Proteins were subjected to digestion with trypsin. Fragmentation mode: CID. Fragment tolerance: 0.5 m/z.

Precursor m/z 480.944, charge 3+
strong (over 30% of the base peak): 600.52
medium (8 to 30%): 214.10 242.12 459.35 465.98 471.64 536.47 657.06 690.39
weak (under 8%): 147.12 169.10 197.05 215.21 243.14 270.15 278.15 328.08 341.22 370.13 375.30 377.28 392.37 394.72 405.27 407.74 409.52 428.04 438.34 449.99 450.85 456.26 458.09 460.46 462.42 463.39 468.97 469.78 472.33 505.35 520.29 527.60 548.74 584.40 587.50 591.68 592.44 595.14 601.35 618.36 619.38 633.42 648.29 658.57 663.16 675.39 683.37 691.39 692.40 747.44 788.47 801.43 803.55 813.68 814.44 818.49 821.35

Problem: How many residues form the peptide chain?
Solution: A total of 12 residues.

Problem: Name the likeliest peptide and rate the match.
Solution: {"[Carbamidomethyl]-ALQERQAELVVK": "85%", "none of these": "15%"}

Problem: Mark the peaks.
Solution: y5 = 587.50, y8++ = 471.64, y9++ = 536.47, y10++ = 600.52, y11++ = 657.06, b2 = 242.12, b6++ = 392.37, a2 = 214.10

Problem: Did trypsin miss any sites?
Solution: Count: 1. Location: after R5.

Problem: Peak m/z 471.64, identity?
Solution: What appears at m/z 471.64 is y8++, namely the last 8 residues (RQAELVVK), charge 2+.

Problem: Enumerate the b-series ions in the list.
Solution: b2 and b6.